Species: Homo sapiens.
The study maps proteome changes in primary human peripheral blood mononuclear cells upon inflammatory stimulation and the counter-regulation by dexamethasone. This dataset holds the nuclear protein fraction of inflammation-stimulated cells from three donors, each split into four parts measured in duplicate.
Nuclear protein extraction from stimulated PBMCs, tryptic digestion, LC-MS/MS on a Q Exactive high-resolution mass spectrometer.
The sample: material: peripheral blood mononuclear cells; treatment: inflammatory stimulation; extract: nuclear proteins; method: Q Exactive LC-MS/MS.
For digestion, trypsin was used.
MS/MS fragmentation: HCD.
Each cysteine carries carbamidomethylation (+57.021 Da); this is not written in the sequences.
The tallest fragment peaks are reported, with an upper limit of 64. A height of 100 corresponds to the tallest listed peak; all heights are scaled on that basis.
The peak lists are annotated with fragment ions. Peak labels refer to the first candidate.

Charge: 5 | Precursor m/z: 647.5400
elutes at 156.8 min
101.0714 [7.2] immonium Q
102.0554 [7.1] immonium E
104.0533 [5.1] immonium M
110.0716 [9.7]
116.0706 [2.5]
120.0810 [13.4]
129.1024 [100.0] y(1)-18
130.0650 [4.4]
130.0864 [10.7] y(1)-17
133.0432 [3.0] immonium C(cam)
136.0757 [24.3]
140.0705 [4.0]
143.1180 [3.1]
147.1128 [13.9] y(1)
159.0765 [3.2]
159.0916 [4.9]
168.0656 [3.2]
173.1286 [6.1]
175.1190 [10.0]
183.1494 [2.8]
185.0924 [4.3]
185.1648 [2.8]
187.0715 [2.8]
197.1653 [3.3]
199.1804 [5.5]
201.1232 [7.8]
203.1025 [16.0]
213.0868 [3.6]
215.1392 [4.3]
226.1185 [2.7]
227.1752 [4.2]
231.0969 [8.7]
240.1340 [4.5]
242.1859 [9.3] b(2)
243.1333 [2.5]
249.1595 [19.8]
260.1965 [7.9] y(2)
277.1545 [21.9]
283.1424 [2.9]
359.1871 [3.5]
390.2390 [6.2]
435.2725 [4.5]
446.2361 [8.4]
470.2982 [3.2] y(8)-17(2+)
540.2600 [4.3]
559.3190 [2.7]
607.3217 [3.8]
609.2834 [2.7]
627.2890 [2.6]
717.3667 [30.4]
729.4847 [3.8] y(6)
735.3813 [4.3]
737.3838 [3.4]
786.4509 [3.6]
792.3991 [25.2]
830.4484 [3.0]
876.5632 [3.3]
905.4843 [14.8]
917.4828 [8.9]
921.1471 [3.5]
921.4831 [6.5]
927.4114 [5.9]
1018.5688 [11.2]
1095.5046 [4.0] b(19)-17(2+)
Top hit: LKTEGSDLCDRVSEMQ(+0.98)KLDAQVKELVLK - less likely, 30% or LKTEGSDLCDRVSEMQKLDAQ(+0.98)VKELVLK - less likely, 25%
Measured neutral mass: 3232.664 Da